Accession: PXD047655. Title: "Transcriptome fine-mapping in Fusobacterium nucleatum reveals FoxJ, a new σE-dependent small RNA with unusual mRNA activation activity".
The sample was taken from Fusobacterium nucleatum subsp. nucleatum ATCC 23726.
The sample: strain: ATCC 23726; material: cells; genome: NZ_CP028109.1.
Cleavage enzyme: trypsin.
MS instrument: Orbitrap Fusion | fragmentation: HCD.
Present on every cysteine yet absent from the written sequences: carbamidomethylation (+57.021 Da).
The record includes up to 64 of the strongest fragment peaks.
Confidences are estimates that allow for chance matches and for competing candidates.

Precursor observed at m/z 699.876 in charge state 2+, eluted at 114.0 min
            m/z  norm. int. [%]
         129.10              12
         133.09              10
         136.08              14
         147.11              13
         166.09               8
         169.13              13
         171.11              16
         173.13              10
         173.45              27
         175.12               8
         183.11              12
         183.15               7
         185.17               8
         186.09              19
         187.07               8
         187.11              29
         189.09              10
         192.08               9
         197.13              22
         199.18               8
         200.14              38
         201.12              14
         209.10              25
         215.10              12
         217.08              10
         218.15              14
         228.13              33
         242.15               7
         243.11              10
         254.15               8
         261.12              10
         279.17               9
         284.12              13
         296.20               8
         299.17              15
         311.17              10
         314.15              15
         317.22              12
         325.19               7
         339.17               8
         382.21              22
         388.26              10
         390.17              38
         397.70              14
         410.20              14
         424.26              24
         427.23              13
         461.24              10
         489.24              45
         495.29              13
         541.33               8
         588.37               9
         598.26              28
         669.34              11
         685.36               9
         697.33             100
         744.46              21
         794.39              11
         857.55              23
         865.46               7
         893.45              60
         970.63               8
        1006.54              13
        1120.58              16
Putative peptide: AHPYEVPVINIF (almost certain, 99%)
Modified residues: none
Calculated mass: 1397.7343 Da
Explained intensity: 41%
Bond coverage: 8 of 11
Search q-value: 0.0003
From protein: Putative mutator MutT protein (HMPREF0397_2050, D5RFR5)
Position in protein: 241-252
Observed mass: 1397.737 Da
Peak identities:
166.09: y_1
279.17: y_2
209.10: b_2
598.26: b_5
697.33: b_6
794.39: b_7
397.70: b_7^2
893.45: b_8
1006.54: b_9
1120.58: b_10
669.34: a_6
865.46: a_8
296.20: int VPV
390.17: int PYE
424.26: int PVIN
489.24: int PYEV
685.36: int PYEVPV
136.08: Imm-Y